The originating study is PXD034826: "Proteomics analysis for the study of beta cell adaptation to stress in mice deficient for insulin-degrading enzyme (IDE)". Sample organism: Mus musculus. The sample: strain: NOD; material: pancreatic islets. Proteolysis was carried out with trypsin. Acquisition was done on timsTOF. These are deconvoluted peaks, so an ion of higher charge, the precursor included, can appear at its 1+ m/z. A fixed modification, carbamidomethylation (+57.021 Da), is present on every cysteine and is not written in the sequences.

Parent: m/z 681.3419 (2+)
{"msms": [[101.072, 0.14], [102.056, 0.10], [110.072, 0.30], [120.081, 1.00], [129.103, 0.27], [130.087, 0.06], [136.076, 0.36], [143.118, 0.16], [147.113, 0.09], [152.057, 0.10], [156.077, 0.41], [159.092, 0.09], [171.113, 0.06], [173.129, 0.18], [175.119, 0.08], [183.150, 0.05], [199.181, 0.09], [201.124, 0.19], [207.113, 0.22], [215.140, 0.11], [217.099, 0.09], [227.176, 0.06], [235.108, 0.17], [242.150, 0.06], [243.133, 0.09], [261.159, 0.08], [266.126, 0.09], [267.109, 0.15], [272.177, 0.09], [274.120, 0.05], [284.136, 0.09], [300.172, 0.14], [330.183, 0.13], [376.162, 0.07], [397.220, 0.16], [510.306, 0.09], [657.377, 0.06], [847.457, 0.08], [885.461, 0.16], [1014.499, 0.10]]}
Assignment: FSLENNFLLQH 90%
Modified residues: none
Theoretical neutral mass: 1360.6776 Da
Matched intensity: 72%
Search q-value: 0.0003
Protein match: Signal transducer and activator of transcription 1 (Stat1, P42225)
Taxon: Mus musculus
Neutral mass: 1360.669 Da
Peptide ends: one end was not made by the enzyme
Order not shown by the fragments: F1-S2
Interpreted peaks:
101.072,imm Q
102.056,imm E
110.072,imm H
120.081,imm F
156.077,y(1)
173.129,int(SL-CO)
199.181,int(LL-CO)
201.124,int(SL)
207.113,a(2)
215.140,int(LE-CO)
217.099,b(2)-H2O
227.176,int(LL)
235.108,b(2)
242.150,int(LQ)
243.133,int(LE)
261.159,int(FL)
266.126,y(2)-H2O
267.109,y(2)-NH3
284.136,y(2)
330.183,b(3)-H2O
376.162,int(NNF)
397.220,y(3)
510.306,y(4)
657.377,y(5)
885.461,y(7)
1014.499,y(8)